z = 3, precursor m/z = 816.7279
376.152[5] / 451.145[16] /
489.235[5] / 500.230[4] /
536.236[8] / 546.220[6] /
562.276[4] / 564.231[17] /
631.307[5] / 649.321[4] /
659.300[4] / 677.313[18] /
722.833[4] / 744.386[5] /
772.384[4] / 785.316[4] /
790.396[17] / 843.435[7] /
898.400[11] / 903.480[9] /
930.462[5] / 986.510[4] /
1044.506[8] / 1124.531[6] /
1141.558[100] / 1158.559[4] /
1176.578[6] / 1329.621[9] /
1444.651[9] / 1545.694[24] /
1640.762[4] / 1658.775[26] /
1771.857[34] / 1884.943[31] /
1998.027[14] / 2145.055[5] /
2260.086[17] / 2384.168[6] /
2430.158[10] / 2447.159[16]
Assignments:
843.435,y7
930.462,y8 +S
1044.506,y9 +N
1141.558,y10 +P
1329.621,y12 +GM
1444.651,y13 +D
722.833,y13++
1545.694,y14 +T
1658.775,y15 +L
1771.857,y16 +L
1884.943,y17 +I
1998.027,y18 +I
2145.055,y19 +M(ox)
2260.086,y20 +D
451.145,b4
564.231,b5 +I
677.313,b6 +I
790.396,b7 +L
903.480,b8 +L
1176.578,b11 +TDG
1124.531,y10-NH3
562.276,y10-H2O++
1640.762,y15-H2O
500.230,b5-CH4SO
546.220,b5-H2O
659.300,b6-H2O
772.384,b7-H2O
986.510,b9-H2O
1158.559,b11-H2O
536.236,a5
649.321,a6
376.152,int(DM(ox)I)
489.235,int(DM(ox)II)
Candidate: STDM(ox)IILLTDGMPNSGEYHLPK
Reliability: 99%
PTMs: oxidation on M4 | Calculated monoisotopic mass: 2447.1712 Da | Precursor mass error: -3.8 ppm | Matched intensity: 88% | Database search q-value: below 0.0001 | Neutral mass: 2447.162 Da

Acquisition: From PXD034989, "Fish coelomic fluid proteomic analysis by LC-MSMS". Protein cleavage by trypsin. These spectra were measured on timsTOF Pro.